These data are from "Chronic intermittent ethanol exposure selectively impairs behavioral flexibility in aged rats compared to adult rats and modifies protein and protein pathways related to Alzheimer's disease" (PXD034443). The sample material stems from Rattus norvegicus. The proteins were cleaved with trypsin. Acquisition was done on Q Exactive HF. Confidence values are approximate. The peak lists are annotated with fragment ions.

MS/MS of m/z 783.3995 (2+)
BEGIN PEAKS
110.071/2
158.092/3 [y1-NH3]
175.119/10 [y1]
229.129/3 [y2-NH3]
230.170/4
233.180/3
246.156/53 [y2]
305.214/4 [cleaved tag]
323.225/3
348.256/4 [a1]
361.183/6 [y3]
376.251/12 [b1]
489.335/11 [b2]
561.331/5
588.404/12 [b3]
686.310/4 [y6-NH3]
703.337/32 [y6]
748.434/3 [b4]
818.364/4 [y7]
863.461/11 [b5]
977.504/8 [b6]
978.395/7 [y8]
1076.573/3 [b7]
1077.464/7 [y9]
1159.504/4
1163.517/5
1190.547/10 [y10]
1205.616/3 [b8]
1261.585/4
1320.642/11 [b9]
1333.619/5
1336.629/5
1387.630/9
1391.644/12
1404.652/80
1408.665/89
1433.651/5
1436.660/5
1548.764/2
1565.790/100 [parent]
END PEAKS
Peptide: (tmtpro)-ALVC(cam)DNVEDAR
ID confidence: 99%
Specificity: one end was not made by the enzyme | Order taken from the database: none